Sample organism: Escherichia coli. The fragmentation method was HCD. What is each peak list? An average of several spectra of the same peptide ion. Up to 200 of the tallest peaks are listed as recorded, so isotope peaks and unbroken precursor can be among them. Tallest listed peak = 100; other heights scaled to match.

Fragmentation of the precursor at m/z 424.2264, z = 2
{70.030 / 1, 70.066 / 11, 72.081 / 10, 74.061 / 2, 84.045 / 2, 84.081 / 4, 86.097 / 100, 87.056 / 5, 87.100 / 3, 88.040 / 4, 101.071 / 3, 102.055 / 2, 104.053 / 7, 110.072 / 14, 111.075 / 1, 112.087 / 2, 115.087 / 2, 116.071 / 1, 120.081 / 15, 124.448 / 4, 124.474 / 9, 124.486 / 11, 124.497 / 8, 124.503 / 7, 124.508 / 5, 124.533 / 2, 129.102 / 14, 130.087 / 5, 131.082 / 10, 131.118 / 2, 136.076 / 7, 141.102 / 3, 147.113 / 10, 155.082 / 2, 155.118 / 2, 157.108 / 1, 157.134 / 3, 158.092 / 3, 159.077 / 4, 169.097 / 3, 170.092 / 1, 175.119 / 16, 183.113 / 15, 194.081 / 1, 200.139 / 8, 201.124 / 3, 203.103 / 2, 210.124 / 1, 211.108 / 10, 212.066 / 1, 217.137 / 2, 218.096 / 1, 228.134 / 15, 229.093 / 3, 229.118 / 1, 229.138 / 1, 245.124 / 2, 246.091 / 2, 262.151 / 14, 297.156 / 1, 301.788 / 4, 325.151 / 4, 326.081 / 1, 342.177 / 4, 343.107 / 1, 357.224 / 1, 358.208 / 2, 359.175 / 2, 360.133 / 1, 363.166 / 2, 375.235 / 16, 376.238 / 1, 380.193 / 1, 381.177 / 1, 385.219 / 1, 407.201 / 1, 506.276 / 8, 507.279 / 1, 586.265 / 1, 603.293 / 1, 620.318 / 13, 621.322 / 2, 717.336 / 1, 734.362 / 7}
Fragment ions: 175.119 y1, 262.151 y2, 375.235 y3, 506.276 y4, 620.318 y5, 734.362 y6, 228.134 b2, 342.177 b3, 157.108 y1-H2O, 158.092 y1-NH3, 245.124 y2-NH3, 357.224 y3-H2O, 358.208 y3-NH3, 603.293 y5-NH3, 717.336 y6-NH3, 359.175 y6-NH3++, 210.124 b2-H2O, 211.108 b2-NH3, 325.151 b3-NH3, 200.139 a2, 183.113 internal LS-H2O, 201.124 internal LS, 218.096 internal NM-CO, 229.093 internal NN, 246.091 internal NM, 360.133 internal NNM, 86.097 imm L/I, 87.056 imm N, 104.053 imm M, 112.087 imm R-NH3, 87.100 imm L/I 13C, 229.138 b2 13C, 376.238 y3 13C, 507.279 y4 13C, 621.322 y5 13C
Peptide call: LNNMLSR
Match confidence: confident, 99%
Bonds covered: 6 of 6; From protein: 2-hydroxy-6-oxononadienedioate/2-hydroxy-6-oxononatrienedioate hydrolase (mhpC, P77044); Position in protein: 193-199